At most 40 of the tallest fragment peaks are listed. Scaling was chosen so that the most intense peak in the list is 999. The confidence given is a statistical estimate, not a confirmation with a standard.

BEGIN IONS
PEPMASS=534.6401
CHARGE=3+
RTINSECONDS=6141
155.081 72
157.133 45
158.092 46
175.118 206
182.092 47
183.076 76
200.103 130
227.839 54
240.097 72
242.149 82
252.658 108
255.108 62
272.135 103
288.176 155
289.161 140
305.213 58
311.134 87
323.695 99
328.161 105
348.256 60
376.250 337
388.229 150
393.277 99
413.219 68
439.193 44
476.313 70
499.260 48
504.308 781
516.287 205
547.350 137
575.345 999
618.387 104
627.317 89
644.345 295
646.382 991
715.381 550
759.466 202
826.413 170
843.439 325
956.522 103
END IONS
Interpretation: (tmtpro)-AQAALQAQQVNR (99%)
Chemical formula: C61[13C]7H117N21[15N]2O21
Theoretical neutral mass: 1600.8970 Da
Error: +0.9 ppm
Bond coverage: 11 of 11
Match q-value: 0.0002
Organism: Homo sapiens
Residues the ladder does not order: none
Assigned peaks:
  175.12 y1
  289.16 y2
  388.23 y3
  516.29 y4
  644.35 y5
  715.38 y6
  843.44 y7
  956.52 y8
  376.25 b1
  504.31 b2
  575.35 b3
  646.38 b4
  759.47 b5
  158.09 y1-NH3
  272.14 y2-NH3
  499.26 y4-NH3
  627.32 y5-NH3
  826.41 y7-NH3
  348.26 a1
  476.31 a2
  547.35 a3
  618.39 a4
  200.10 int QA
  242.15 int LQ
  328.16 int QAQ
  305.21 cleaved tag

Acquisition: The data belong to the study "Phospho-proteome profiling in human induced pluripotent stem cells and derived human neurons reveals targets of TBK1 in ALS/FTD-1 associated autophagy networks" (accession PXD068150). organism=Homo sapiens. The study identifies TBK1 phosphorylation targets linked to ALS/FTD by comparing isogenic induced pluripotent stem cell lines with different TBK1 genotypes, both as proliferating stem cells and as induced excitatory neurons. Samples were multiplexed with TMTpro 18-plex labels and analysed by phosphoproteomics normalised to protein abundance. Sample details: method: TMTpro 18-plex, Orbitrap HCD MS2. Enzyme used for proteolysis: trypsin. The technique used to fragment the peptides was HCD.